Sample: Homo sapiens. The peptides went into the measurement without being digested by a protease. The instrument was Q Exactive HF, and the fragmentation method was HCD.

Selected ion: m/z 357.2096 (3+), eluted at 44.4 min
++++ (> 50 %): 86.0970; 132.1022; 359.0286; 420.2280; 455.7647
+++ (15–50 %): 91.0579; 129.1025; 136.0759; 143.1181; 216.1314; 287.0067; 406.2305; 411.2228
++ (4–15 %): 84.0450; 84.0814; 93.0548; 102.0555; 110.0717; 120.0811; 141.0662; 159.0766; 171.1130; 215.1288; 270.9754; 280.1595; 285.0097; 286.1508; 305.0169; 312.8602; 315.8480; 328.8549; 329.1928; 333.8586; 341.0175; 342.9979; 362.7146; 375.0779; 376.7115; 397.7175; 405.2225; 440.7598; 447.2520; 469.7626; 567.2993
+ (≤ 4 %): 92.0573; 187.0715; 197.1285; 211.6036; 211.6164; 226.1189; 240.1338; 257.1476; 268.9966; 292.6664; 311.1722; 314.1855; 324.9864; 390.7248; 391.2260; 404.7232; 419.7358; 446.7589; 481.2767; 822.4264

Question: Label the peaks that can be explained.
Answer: 84.0450 -> imm E-18, 86.0970 -> imm L/I, 102.0555 -> imm E, 132.1022 -> y1, 240.1338 -> int APA, 257.1476 -> b4^2, 286.1508 -> b2, 292.6664 -> b5^2, 329.1928 -> a3, 376.7115 -> b7^2, 411.2228 -> b8-18^2, 420.2280 -> b8^2, 469.7626 -> b9^2, 567.2993 -> b5-17, 822.4264 -> b8-17

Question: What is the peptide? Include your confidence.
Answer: REARAPASVL [0.99]

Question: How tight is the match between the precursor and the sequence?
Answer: Expected m/z 357.2086; deviation +2.8 ppm.

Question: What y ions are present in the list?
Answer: y1.

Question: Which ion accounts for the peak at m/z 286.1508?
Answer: m/z 286.1508 = b2; the first 2 residues (RE), charge 1+.